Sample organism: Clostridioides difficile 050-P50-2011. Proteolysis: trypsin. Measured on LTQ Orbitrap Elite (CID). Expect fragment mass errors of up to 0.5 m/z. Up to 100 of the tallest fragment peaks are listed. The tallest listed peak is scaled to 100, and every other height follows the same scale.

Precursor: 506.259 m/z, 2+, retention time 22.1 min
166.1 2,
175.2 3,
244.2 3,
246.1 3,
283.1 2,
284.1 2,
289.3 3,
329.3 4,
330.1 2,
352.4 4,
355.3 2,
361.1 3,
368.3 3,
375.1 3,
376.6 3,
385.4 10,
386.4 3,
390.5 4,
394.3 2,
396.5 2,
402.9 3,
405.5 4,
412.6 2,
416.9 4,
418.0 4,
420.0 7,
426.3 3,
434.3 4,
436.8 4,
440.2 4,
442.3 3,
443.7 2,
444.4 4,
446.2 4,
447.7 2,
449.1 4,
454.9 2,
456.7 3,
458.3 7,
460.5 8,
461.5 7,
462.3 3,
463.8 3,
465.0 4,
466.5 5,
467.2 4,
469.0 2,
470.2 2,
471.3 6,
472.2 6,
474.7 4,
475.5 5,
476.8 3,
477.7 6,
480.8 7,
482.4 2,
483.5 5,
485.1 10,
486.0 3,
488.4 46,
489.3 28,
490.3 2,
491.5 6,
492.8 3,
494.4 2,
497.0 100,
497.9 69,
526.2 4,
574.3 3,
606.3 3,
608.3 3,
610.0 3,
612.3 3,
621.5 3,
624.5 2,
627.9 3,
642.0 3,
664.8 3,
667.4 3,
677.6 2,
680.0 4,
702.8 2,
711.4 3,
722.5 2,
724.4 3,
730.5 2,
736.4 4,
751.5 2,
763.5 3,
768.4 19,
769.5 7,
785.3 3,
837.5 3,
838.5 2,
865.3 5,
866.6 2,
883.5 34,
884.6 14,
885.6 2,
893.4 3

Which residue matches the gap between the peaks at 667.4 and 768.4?
It works out to 101.0, which fits threonine (T) (residue mass 101.0).

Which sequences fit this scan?
KDTEYSIR - good

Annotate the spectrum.
175.2 y1, 244.2 b2, 375.1 y3, 497.0 parent-H2O^2, 667.4 y5, 724.4 b6, 768.4 y6, 769.5 y6 isotope, 837.5 b7, 883.5 y7, 884.6 y7 isotope

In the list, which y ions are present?
y1, y3, y5, y6 and y7.

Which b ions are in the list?
b2, b6 and b7.

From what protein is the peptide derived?
Zinc metalloprotease (rasP, A0AB74R0M6), residues 48 to 55.

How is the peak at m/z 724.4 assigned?
m/z 724.4 is b6: the first 6 residues (KDTEYS), charge 1+.